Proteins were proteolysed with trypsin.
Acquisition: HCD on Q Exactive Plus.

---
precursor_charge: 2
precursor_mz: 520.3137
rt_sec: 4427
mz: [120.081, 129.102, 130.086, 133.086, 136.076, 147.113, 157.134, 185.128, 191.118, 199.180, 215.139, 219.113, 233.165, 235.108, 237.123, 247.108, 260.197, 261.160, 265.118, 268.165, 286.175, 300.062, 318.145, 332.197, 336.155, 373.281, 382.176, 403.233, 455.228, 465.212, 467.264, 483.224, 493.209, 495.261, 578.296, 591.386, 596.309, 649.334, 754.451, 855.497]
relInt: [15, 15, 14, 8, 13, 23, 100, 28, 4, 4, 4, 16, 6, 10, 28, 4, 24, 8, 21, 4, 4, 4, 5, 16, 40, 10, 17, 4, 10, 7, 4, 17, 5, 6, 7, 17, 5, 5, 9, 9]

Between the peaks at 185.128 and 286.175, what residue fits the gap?
The residue mass of threonine (T) is 101.048, which matches the gap of 101.047.

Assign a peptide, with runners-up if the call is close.
ALTYAFIIK
How sure: high

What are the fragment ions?
157.134 a2, 336.155 internal-TYA, 237.123 internal-TY-CO, 185.128 b2, 260.197 y2, 147.113 y1, 265.118 internal-TY, 382.176 internal-YAF, 591.386 y5, 483.224 internal-TYAF, 219.113 internal-AF, 332.197 internal-AFI, 120.081 Imm-F, 129.102 y1-H2O, 130.086 y1-NH3, 136.076 Imm-Y, 373.281 y3, 235.108 internal-YA, 855.497 y7, 754.451 y6, 261.160 internal-FI, 495.261 internal-YAFI, 233.165 internal-FI-CO, 649.334 b6-H2O, 318.145 internal-TYA-H2O, 247.108 internal-TY-H2O, 215.139 internal-LT, 191.118 internal-AF-CO, 286.175 b3, 268.165 b3-H2O

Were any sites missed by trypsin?
There are none.

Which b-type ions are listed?
b2 and b3.

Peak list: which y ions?
y1, y2, y3, y5, y6 and y7.